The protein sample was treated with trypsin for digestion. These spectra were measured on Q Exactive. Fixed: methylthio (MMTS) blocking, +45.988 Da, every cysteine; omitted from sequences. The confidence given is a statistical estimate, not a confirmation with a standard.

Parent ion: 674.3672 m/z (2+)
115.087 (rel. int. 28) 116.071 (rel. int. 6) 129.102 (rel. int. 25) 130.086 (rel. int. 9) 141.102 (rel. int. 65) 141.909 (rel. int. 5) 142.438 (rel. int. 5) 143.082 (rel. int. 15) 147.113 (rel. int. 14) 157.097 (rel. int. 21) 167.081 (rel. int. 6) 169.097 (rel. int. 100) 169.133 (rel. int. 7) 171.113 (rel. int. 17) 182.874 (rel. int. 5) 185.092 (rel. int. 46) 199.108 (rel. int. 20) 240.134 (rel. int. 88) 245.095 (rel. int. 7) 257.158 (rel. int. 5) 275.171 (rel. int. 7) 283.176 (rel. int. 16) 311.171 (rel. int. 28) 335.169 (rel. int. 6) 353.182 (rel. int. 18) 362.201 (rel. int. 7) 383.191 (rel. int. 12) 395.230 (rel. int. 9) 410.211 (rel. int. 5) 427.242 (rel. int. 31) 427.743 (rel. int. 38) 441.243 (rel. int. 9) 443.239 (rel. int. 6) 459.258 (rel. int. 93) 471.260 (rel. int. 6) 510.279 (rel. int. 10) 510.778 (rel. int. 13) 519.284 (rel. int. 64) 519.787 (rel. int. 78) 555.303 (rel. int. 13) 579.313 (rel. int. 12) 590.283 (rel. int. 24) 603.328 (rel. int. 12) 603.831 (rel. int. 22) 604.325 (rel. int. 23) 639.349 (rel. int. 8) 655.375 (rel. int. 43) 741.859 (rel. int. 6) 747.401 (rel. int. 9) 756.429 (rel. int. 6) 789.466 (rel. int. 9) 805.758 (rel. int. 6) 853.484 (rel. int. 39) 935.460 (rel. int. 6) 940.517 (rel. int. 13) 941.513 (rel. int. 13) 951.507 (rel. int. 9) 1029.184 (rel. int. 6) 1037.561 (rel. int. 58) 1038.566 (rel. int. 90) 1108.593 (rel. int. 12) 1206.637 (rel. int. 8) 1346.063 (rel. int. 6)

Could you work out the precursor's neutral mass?
It is 1346.720 Da, since (m/z − 1.00728) × 2 gives that value.

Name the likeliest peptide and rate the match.
AAPAPSPTPVPSQK [99%]

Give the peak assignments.
a2 115.087, y1-18 129.102, y1-17 130.086, internal AP-28 141.102, b2 143.082, y1 147.113, internal PS-28 157.097, internal PS-18 167.081, internal AP 169.097, internal PT-28 171.113, internal PS 185.092, internal PT 199.108, b3 240.134, y2 275.171, a4 283.176, b4 311.171, internal PAPS 353.182, y3 362.201, internal PSPT 383.191, internal PTPV 395.230, y8^2+ 427.242, y4-18 441.243, y4 459.258, y10-18^2+ 510.279, y10-18^2+ isotope 510.778, y10^2+ 519.284, y10^2+ isotope 519.787, internal PSPTPV 579.313, y12^2+ 603.328, y6 655.375, y7 756.429, y8 853.484, y9 940.517, y9 isotope 941.513, y10 1037.561, y11 1108.593

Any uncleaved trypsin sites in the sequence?
It has none.

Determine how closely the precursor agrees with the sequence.
m/z (calc) = 674.3670; error = +0.3 ppm.

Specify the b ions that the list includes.
b2, b3 and b4.